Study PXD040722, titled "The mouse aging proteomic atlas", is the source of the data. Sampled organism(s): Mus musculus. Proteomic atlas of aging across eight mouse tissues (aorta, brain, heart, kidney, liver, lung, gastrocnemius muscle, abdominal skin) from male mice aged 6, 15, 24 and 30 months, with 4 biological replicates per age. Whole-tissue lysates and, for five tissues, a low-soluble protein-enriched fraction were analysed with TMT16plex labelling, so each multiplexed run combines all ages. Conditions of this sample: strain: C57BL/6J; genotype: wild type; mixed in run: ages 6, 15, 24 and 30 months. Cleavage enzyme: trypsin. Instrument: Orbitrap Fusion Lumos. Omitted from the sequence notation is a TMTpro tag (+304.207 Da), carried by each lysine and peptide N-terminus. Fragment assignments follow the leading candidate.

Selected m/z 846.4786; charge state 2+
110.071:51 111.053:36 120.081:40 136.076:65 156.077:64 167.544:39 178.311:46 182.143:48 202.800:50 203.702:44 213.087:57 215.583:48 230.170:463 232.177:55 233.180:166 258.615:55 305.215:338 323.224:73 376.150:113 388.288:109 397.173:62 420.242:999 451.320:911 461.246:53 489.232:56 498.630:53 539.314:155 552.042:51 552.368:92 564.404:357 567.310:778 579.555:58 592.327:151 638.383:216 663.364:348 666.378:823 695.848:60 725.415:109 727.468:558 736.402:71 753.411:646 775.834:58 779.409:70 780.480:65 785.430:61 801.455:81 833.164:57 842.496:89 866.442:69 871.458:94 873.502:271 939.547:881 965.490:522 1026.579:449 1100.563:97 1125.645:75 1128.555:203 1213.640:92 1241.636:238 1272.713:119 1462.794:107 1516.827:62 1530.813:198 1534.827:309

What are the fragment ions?
m/z 451.320: y1 +K
m/z 564.404: y2 +L
m/z 727.468: y3 +Y
m/z 842.496: y4 +D
m/z 939.547: y5 +P
m/z 1026.579: y6 +S
m/z 1125.645: y7 +V
m/z 1272.713: y8 +F
m/z 420.242: b1 +D
m/z 567.310: b2 +F
m/z 666.378: b3 +V
m/z 753.411: b4 +S
m/z 965.490: b6 +PD
m/z 1128.555: b7 +Y
m/z 1241.636: b8 +L
m/z 539.314: a2
m/z 638.383: a3
m/z 725.415: a4
m/z 1100.563: a7
m/z 1213.640: a8
m/z 213.087: PD internal
m/z 376.150: PDY internal
m/z 489.232: PDYL internal
m/z 120.081: F immonium
m/z 136.076: Y immonium
m/z 305.215: whole tag

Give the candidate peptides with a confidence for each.
DFVSPDYLK
ID confidence: near certain, 99%
Close rivals: nothing close

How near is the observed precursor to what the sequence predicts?
Theory gives m/z 846.4786; the error is then 0.0 ppm.